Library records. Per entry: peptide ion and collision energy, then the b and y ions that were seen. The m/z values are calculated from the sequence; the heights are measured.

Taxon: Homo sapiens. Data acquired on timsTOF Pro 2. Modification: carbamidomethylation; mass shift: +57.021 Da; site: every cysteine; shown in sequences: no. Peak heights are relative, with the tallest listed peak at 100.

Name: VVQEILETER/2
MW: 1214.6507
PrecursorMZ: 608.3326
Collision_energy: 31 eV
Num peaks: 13
304.162 16 y2
327.203 36 b3
405.209 33 y3
456.245 68 b4
534.252 53 y4
569.329 40 b5
647.336 30 y5
682.413 15 b6
760.420 100 y6
811.456 50 b7
889.463 47 y7
1017.521 75 y8
1116.589 24 y9

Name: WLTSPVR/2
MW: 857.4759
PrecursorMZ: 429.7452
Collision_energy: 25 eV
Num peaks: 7
300.171 31 b2
371.240 48 y3
458.272 15 y4
559.320 100 y5
585.303 25 b5
672.404 68 y6
684.372 5 b6

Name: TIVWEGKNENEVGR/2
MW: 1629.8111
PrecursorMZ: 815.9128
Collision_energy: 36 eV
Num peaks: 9
314.207 48 b3
331.209 51 y3
500.287 84 b4
629.329 33 b5
817.380 98 y7
945.475 100 y8
1002.496 77 y9
1057.531 27 b9
1131.539 48 y10

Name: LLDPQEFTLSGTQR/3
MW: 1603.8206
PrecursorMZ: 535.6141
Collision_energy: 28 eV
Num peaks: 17
227.175 33 b2
342.202 23 b3
381.709 29 y7 2+
404.225 12 y3
439.255 20 b4
461.247 43 y4
548.279 100 y5
567.314 12 b5
632.320 23 y11 2+
661.363 89 y6
696.356 28 b6
762.410 41 y7
843.425 56 b7
909.479 11 y8
944.472 19 b8
1038.521 12 y9
1166.580 19 y10

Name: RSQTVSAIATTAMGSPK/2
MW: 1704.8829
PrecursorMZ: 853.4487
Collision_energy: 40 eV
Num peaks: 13
244.166 97 y2
388.219 83 y4
519.260 100 y5
572.315 60 b5
691.344 51 y7
730.384 33 b7
792.392 17 y8
843.468 37 b8
976.513 77 y10
1116.601 41 b11
1187.638 14 b12
1462.732 64 b15
1462.757 57 y15

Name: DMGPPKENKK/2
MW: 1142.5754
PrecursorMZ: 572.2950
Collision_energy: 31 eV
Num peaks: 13
247.075 56 b2
275.208 50 y2
304.096 65 b3
389.251 25 y3
498.202 26 b5
518.293 54 y4
626.297 9 b6
743.441 100 y6
755.339 24 b7
840.494 75 y7
869.382 74 b8
897.515 55 y8
997.477 33 b9

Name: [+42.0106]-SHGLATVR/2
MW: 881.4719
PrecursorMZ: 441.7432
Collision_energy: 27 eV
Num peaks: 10
267.109 21 b2
274.187 20 y2
324.130 59 b3
375.235 15 y3
446.272 55 y4
559.356 100 y5
609.299 29 b6
616.378 18 y6
708.367 35 b7
753.437 12 y7

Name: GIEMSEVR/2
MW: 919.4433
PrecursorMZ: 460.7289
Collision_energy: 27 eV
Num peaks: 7
274.187 5 y2
300.155 7 b3
403.230 5 y3
431.196 5 b4
490.262 21 y4
621.302 51 y5
750.345 100 y6

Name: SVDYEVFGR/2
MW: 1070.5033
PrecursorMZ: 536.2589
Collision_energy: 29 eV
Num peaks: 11
232.140 6 y2
302.135 11 b3
379.209 14 y3
465.198 19 b4
478.277 28 y4
594.241 2 b5
607.320 55 y5
693.309 5 b6
770.383 38 y6
885.410 100 y7
984.479 2 y8

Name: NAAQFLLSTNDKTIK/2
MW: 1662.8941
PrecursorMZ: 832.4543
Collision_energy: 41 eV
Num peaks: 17
257.124 100 b3
361.245 61 y3
385.183 85 b4
489.340 27 y4
532.251 98 b5
645.336 57 b6
718.409 24 y6
758.420 12 b7
819.457 72 y7
845.452 68 b8
906.489 52 y8
1019.573 89 y9
1060.542 44 b10
1132.657 43 y10
1279.726 48 y11
1404.712 39 b13
1407.784 15 y12

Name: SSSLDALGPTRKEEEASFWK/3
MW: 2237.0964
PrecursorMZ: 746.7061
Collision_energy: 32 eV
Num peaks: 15
333.192 48 y2
375.187 22 b4
490.214 48 b5
567.293 22 y4
674.336 20 b7
731.357 61 b8
754.381 57 y12 2+
767.372 45 y6
782.891 44 y13 2+
800.894 54 b15 2+
839.433 52 y14 2+
874.952 100 y15 2+
932.465 82 y16 2+
989.007 65 y17 2+
1032.523 43 y18 2+

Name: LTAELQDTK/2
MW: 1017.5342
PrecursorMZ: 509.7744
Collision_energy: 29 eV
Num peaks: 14
215.139 19 b2
248.160 10 y2
286.176 12 b3
363.187 13 y3
415.219 10 b4
491.246 15 y4
528.303 20 b5
604.330 45 y5
656.361 12 b6
733.373 66 y6
771.388 15 b7
804.410 100 y7
872.436 8 b8
905.457 65 y8